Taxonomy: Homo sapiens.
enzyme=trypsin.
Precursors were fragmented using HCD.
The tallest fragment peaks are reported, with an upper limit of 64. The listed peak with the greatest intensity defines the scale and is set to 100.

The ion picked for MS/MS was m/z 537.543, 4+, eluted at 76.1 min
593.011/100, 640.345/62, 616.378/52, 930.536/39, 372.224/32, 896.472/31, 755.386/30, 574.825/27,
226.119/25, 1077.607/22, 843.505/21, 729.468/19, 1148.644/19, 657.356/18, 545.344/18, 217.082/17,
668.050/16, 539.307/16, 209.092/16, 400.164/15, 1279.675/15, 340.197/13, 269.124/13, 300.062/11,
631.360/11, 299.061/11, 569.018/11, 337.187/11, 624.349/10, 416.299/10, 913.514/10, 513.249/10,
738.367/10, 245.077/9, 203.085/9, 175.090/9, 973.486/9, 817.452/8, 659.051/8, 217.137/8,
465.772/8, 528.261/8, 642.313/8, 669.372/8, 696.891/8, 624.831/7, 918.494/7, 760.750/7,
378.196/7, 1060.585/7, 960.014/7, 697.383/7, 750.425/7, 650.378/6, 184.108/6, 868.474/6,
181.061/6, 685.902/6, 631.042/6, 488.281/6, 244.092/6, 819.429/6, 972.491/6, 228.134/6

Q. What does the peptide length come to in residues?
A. Residues: 19.

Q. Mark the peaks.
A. 416.299 is y3+ +RIK; 545.344 is y4+ +E; 616.378 is y5+ +A; 729.468 is y6+ +L; 843.505 is y7+ +N; 930.536 is y8+ +S; 465.772 is y8++; 1077.607 is y9+ +F; 539.307 is y9++; 1148.644 is y10+ +A; 574.825 is y10++; 1279.675 is y11+ +M; 640.345 is y11++; 696.891 is y12++ +I; 819.429 is y14++ +NM; 896.472 is y16++ +PG; 228.134 is b2+ +IN; 624.349 is b6+; 755.386 is b7+ +M; 378.196 is b7++; 868.474 is b8+ +I; 913.514 is y8-NH3+; 1060.585 is y9-NH3+; 738.367 is b7-NH3+; 175.090 is internal-MA-CO; 203.085 is internal-MA; 269.124 is internal-PGN; 340.197 is internal-NKP; 400.164 is internal-PGNM; 513.249 is internal-PGNMI

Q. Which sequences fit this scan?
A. INKPGNMIMAFSNLAERIK
Match probability: 0.99